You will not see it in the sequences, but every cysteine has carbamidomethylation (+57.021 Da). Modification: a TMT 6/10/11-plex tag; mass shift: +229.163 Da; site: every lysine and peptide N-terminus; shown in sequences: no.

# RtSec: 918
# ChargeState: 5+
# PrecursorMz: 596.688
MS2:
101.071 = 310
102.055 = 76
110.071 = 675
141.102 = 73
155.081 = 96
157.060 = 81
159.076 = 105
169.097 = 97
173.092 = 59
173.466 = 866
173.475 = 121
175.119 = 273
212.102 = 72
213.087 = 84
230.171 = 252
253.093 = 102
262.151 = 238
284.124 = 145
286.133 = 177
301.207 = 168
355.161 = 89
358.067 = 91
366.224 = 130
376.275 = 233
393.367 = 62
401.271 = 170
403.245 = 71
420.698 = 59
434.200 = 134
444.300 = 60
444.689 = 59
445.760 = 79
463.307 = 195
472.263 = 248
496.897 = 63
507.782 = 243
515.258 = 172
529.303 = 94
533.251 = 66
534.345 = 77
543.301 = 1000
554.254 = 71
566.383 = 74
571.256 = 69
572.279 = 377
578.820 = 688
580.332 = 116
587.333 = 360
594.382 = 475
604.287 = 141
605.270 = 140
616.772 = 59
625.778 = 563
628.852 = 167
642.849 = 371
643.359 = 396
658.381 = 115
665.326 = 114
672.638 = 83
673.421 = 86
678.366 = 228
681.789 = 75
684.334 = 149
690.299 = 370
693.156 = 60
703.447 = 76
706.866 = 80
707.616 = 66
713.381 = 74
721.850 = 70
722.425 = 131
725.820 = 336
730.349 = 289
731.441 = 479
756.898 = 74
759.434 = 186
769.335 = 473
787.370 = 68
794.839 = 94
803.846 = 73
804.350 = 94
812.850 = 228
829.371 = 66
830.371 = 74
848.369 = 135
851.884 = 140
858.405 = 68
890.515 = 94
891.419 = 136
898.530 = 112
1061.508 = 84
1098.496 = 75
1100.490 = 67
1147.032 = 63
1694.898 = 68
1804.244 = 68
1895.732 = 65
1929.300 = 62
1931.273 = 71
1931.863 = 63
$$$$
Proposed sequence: APPVHPDAAAQASSAEGGQGAQSAGPNER, carrying a sodium ion in place of a proton (+21.982 Da) at an undetermined site
Match confidence: 0.90
Taxon: Chaetomium thermophilum
Measured neutral mass: 2978.404 Da
Assignments:
b9++ 543.301
b10++ 578.820
H immonium 110.071
b5 731.441
b4 594.382
y16++ 769.335
y5 572.279
b11++ 642.849
y14++ 690.299
y15++ 725.820
Q immonium 101.071
y7 730.349
y1 175.119
whole tag 230.171
b7++ 472.263
b8++ 507.782
b12++ 678.366
y17++ 812.850
y4 515.258
b1 301.207
internal PDA 284.124
y18++ 848.369
b5++ 366.224
internal AS 159.076
internal GP 155.081
y17-H2O++ isotope 804.350
internal PDAA 355.161
b21++ 1061.508
internal PD 213.087
a5 703.447
E immonium 102.055
y14-NH3++ 681.789
a4 566.383
y17-H2O++ 803.846
internal PN 212.102
internal PDAAAQ 554.254
y8 858.405
y8-H2O++ 420.698

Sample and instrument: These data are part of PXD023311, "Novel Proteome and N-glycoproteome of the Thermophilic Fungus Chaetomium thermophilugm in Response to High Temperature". Organism of origin: Thermochaetoides thermophila. Sample details: strain: CGMCC 3.17990; material: mycelium; medium: CCM medium; time: 3 days growth; temperature: 30, 50 and 55 °C mixed in one TMT set; fraction: 1. Digestion enzyme: trypsin. Data were collected with HCD fragmentation on Q Exactive Plus.